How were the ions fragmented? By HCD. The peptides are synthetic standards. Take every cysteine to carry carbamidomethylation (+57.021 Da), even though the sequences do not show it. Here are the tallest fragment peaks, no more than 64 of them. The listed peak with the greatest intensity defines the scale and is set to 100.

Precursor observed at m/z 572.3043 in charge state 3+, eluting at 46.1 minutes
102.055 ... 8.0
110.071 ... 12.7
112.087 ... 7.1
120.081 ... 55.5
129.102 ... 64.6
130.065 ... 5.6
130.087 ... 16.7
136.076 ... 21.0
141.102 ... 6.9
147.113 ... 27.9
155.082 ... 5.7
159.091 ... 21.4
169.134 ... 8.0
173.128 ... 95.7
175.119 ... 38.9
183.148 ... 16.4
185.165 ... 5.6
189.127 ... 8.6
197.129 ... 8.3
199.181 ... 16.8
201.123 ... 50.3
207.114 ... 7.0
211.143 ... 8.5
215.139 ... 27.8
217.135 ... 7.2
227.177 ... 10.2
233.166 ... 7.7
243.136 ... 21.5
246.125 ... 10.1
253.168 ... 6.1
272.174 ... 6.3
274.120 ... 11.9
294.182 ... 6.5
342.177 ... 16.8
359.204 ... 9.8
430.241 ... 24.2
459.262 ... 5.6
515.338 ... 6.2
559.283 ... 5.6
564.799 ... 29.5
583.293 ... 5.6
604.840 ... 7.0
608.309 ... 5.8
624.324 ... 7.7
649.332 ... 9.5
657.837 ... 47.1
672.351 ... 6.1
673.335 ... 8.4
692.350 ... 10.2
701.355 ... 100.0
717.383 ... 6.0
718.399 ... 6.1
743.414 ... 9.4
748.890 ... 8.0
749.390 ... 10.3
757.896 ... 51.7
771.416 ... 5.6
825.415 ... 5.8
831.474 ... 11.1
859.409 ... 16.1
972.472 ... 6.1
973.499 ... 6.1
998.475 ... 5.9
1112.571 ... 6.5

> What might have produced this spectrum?
SLISWLRWNEAPSR
Conf.: confident, 99%
Other possibilities: none

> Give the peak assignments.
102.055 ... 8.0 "immonium E"
110.071 ... 12.7 "unknown"
112.087 ... 7.1 "immonium R-NH3"
120.081 ... 55.5 "unknown"
129.102 ... 64.6 "unknown"
130.065 ... 5.6 "unknown"
130.087 ... 16.7 "unknown"
136.076 ... 21.0 "unknown"
141.102 ... 6.9 "unknown"
147.113 ... 27.9 "unknown"
155.082 ... 5.7 "unknown"
159.091 ... 21.4 "immonium W"
169.134 ... 8.0 "unknown"
173.128 ... 95.7 "a2+"
175.119 ... 38.9 "y1+"
183.148 ... 16.4 "unknown"
185.165 ... 5.6 "unknown"
189.127 ... 8.6 "unknown"
197.129 ... 8.3 "unknown"
199.181 ... 16.8 "int(LI-CO)"
201.123 ... 50.3 "b2+"
207.114 ... 7.0 "y4-NH3++"
211.143 ... 8.5 "unknown"
215.139 ... 27.8 "unknown"
217.135 ... 7.2 "unknown"
227.177 ... 10.2 "int(LI)"
233.166 ... 7.7 "unknown"
243.136 ... 21.5 "unknown"
246.125 ... 10.1 "int(SW-CO)"
253.168 ... 6.1 "unknown"
272.174 ... 6.3 "unknown"
274.120 ... 11.9 "int(SW)"
294.182 ... 6.5 "unknown"
342.177 ... 16.8 "y3-NH3+"
359.204 ... 9.8 "y3+"
430.241 ... 24.2 "y4+"
459.262 ... 5.6 "unknown"
515.338 ... 6.2 "unknown"
559.283 ... 5.6 "y5+"
564.799 ... 29.5 "y9++"
583.293 ... 5.6 "unknown"
604.840 ... 7.0 "unknown"
608.309 ... 5.8 "unknown"
624.324 ... 7.7 "unknown"
649.332 ... 9.5 "y10-NH3++"
657.837 ... 47.1 "y10++"
672.351 ... 6.1 "unknown"
673.335 ... 8.4 "unknown"
692.350 ... 10.2 "y11-H2O++"
701.355 ... 100.0 "y11++"
717.383 ... 6.0 "unknown"
718.399 ... 6.1 "unknown"
743.414 ... 9.4 "unknown"
748.890 ... 8.0 "y12-H2O++"
749.390 ... 10.3 "y12-NH3++"
757.896 ... 51.7 "y12++"
771.416 ... 5.6 "unknown"
825.415 ... 5.8 "unknown"
831.474 ... 11.1 "unknown"
859.409 ... 16.1 "y7+"
972.472 ... 6.1 "unknown"
973.499 ... 6.1 "unknown"
998.475 ... 5.9 "y8-NH3+"
1112.571 ... 6.5 "unknown"

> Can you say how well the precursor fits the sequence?
Referenced to the computed m/z of 572.3056, the error is -2.3 ppm.

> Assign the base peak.
Ion: y11++. m/z: 701.355. Corresponds to the last 11 residues (SWLRWNEAPSR), charge 2+.